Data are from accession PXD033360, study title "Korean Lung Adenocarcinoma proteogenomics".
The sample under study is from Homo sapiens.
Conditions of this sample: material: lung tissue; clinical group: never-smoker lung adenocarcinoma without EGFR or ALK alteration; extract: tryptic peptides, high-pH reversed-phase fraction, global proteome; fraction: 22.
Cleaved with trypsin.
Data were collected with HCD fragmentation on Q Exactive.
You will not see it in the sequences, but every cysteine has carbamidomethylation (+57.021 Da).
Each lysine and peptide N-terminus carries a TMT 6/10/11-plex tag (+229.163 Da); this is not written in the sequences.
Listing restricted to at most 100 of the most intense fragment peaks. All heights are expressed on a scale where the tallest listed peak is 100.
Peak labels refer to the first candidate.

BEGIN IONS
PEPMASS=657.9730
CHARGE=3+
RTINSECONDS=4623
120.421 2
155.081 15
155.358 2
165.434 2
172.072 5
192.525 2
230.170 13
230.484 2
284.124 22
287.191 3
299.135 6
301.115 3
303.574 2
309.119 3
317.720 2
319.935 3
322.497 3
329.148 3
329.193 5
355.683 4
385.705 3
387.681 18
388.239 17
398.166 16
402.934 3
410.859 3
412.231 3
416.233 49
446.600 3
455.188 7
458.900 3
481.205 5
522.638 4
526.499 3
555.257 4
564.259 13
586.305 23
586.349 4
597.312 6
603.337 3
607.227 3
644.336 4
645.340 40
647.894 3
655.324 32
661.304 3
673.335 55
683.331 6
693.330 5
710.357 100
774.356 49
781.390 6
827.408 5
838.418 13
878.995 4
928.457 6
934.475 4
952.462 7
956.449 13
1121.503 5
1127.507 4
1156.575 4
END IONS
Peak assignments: internal PG 155.081; internal NG 172.072; whole tag 230.170; internal PGE 284.124; b1 287.191; internal P[+15.9949]GQ 299.135; internal GEN 301.115; y3 329.193; y7-CH4SO++ 355.683; y7++ 387.681; a2 388.239; internal PGEN 398.166; y4-CH4SO 412.231; b2 416.233; internal PGENG 455.188; b4 586.305; y6-CH4SO 597.312; a5 645.340; b5-H2O 655.324; y6 661.304; b5 673.335; y7-CH4SO 710.357; y7 774.356; y8-CH4SO 781.390; b7 827.408; y9-CH4SO 838.418; a8 928.457; y10-CH4SO 952.462; b8 956.449; b10 1127.507
Sequence: GEP[+15.9949]GSPGENGAP[+15.9949]GQM[+15.9949]GPR (0.75)
Neutral mass: 1970.897 Da